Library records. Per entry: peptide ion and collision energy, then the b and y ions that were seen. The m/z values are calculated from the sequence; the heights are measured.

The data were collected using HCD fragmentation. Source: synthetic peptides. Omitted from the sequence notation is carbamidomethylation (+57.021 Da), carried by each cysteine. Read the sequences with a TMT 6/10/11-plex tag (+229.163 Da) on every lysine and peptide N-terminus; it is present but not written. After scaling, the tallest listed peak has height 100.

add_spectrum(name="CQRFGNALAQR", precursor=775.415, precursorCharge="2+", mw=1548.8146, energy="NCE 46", mz_array=np.array([175.119, 303.178, 374.215, 390.201, 487.299, 496.750, 518.259, 532.269, 558.336, 588.811, 674.361, 729.400, 876.469, 992.493, 1063.531, 1176.615, 1247.652]), intensity_array=np.array([97, 9, 9, 42, 6, 39, 100, 19, 9, 12, 8, 20, 25, 21, 17, 7, 6]), annotation=["y1", "y2", "y3", "b1", "y4", "b6++", "b2", "b7++", "y5", "b8++", "b3", "y7", "y8", "b6", "b7", "b8", "b9"])

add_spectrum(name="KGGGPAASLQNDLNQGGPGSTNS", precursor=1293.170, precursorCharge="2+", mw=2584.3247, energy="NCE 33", mz_array=np.array([220.093, 408.173, 562.247, 587.428, 619.268, 644.450, 676.290, 701.471, 720.422, 758.492, 777.936, 804.348, 834.478, 891.499, 918.391, 926.582, 955.528, 984.039, 997.620, 1012.550, 1084.651, 1089.587, 1197.736, 1325.794, 1439.837, 1554.864]), intensity_array=np.array([4, 5, 100, 41, 30, 9, 26, 14, 6, 18, 53, 9, 15, 25, 8, 17, 19, 14, 32, 20, 18, 10, 18, 17, 11, 21]), annotation=["y2", "y4", "y6", "b1", "y7", "b2", "y8", "b3", "b11++", "b4", "b12++", "y9", "b13++", "b14++", "y10", "b6", "b15++", "b16++", "b7", "b17++", "b8", "b19++", "b9", "b10", "b11", "b12"])

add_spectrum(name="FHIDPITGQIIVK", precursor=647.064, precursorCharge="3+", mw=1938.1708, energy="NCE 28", mz_array=np.array([294.718, 351.260, 371.708, 376.276, 415.289, 420.234, 475.344, 476.776, 494.324, 514.298, 527.300, 555.811, 588.428, 599.392, 619.840, 627.382, 676.382, 701.512, 732.924, 742.409, 782.458, 829.571, 839.461, 886.592, 952.545, 987.640, 1053.593, 1110.615, 1238.673, 1351.757]), intensity_array=np.array([1, 1, 19, 35, 1, 23, 67, 24, 1, 5, 14, 10, 90, 8, 100, 7, 46, 26, 9, 30, 1, 4, 2, 10, 10, 9, 2, 3, 5, 1]), annotation=["y3++", "y4++", "b4++", "y1", "y5++", "b5++", "y2", "b6++", "y7++", "b2", "b7++", "b8++", "y3", "y9++", "b9++", "b3", "b10++", "y4", "b11++", "b4", "b12++", "y5", "b5", "y6", "b6", "y7", "b7", "b8", "b9", "b10"])

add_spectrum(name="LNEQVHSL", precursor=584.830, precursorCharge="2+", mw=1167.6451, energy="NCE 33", mz_array=np.array([110.071, 132.102, 219.134, 343.254, 356.193, 455.261, 457.297, 475.766, 519.282, 586.340, 714.398, 813.467, 950.526]), intensity_array=np.array([100, 1, 8, 5, 37, 2, 6, 60, 42, 18, 70, 97, 2]), annotation=["imm. H", "y1", "y2", "b1", "y3", "y4", "b2", "b6++", "b7++", "b3", "b4", "b5", "b6"])

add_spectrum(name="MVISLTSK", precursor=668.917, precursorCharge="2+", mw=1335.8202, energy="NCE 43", mz_array=np.array([361.211, 376.276, 460.279, 463.308, 564.355, 573.363, 660.395, 677.440, 764.472, 773.479, 874.527, 877.556, 976.624]), intensity_array=np.array([100, 24, 63, 18, 17, 24, 24, 8, 14, 5, 2, 7, 4]), annotation=["b1", "y1", "b2", "y2", "y3", "b3", "b4", "y4", "y5", "b5", "b6", "y6", "y7"])

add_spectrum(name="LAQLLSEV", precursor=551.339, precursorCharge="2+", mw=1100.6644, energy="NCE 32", mz_array=np.array([118.086, 247.129, 334.161, 343.254, 414.291, 542.350, 655.434, 768.518, 855.550, 984.593]), intensity_array=np.array([6, 4, 7, 4, 7, 67, 100, 47, 22, 8]), annotation=["y1", "y2", "y3", "b1", "b2", "b3", "b4", "b5", "b6", "b7"])

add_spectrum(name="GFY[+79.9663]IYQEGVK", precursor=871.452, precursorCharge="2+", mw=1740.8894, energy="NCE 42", mz_array=np.array([287.192, 376.276, 434.260, 475.344, 532.366, 661.408, 677.290, 789.467, 790.374, 952.530, 953.437, 1065.614, 1081.496, 1210.538, 1267.560, 1366.628]), intensity_array=np.array([69, 100, 79, 19, 63, 33, 76, 15, 41, 22, 19, 7, 14, 6, 6, 2]), annotation=["b1", "y1", "b2", "y2", "y3", "y4", "b3", "y5", "b4", "y6", "b5", "y7", "b6", "b7", "b8", "b9"])

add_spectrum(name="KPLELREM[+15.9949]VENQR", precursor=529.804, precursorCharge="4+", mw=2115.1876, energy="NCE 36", mz_array=np.array([175.119, 294.218, 303.178, 342.744, 399.286, 417.220, 442.283, 463.807, 491.295, 520.349, 524.318, 546.263, 567.332, 587.428, 595.801, 605.346, 645.331, 648.033, 660.322, 765.391, 792.367, 921.409]), intensity_array=np.array([36, 79, 6, 2, 19, 24, 5, 100, 5, 13, 4, 25, 7, 10, 26, 7, 21, 8, 3, 22, 3, 3]), annotation=["y1", "b1++", "y2", "b2++", "b3++", "y3", "b7+++", "b4++", "b8+++", "b5++", "b9+++", "y4", "b10+++", "b1", "y9++", "b11+++", "y5", "b12+++", "y10++", "y12++", "y6", "y7"])

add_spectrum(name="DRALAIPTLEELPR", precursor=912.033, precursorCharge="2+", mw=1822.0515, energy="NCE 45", mz_array=np.array([175.119, 272.172, 345.197, 385.256, 483.800, 501.298, 514.298, 534.324, 572.335, 590.866, 643.341, 655.388, 685.419, 719.909, 739.938, 756.457, 857.473, 869.541, 954.525, 1067.641, 1138.647, 1180.725, 1251.731, 1309.768, 1322.768, 1438.810, 1648.947]), intensity_array=np.array([100, 100, 52, 61, 31, 35, 44, 59, 7, 24, 6, 41, 15, 9, 9, 72, 6, 57, 56, 39, 19, 9, 13, 22, 22, 13, 11]), annotation=["y1", "y2", "b1", "y3", "b7++", "b2", "y4", "b8++", "b3", "b9++", "y5", "b10++", "b4", "b11++", "y13++", "b5", "y7", "b6", "y8", "b8", "y10", "b9", "y11", "b10", "y12", "b11", "b13"])